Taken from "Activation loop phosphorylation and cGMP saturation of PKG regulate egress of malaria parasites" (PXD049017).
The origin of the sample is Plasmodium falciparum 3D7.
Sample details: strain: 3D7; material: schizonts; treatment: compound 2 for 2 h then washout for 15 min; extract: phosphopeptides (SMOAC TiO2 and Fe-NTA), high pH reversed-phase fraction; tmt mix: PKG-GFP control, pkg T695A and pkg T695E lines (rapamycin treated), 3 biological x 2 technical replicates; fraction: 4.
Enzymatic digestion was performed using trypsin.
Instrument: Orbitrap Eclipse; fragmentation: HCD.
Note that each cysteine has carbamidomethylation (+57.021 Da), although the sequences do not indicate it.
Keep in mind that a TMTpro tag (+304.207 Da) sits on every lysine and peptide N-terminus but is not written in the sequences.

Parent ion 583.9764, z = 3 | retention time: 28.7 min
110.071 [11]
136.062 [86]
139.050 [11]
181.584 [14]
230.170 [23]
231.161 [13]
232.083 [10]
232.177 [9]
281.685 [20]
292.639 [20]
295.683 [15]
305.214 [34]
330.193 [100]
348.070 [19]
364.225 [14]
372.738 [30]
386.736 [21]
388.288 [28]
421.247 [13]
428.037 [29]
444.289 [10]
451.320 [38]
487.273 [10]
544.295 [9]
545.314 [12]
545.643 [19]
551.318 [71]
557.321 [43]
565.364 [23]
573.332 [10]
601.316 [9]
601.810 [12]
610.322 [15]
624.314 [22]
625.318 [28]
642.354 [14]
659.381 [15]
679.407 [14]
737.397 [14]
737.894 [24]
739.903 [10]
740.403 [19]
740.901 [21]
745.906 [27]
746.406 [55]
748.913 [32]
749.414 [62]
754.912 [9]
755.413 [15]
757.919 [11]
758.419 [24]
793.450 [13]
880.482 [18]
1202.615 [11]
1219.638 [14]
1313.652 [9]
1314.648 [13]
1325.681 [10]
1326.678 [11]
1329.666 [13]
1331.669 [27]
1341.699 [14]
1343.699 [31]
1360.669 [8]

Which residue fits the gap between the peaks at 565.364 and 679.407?
The gap amounts to 114.043; the matching residue is asparagine (N) at residue mass 114.043.

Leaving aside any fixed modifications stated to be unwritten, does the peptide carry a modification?
Yes, it bears phosphorylation on S3.

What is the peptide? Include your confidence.
RES(ph)ISNNNK (near certain)

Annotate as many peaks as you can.
ion	m/z
y1 +K	451.320
y2 +N	565.364
y3 +N	679.407
y4 +N	793.450
y5 +S	880.482
b1++ +R	231.161
b2++ +E	295.683
b2-NH3	573.332
b3-H3PO4	659.381
b3-H3PO4++	330.193
b4-H3PO4++	386.736
b6-H3PO4++	487.273
b7-H3PO4++	544.295
b8-H3PO4++	601.316
p-H3PO4+++	551.318
cleaved tag	305.214

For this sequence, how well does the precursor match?
Theoretical m/z 583.9762; mass error +0.3 ppm.

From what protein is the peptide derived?
Uncharacterized protein (PF3D7_1308400, C0H5A6), residues 1647 to 1655.

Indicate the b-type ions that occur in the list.
b1 and b2.

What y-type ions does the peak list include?
y1, y2, y3, y4 and y5.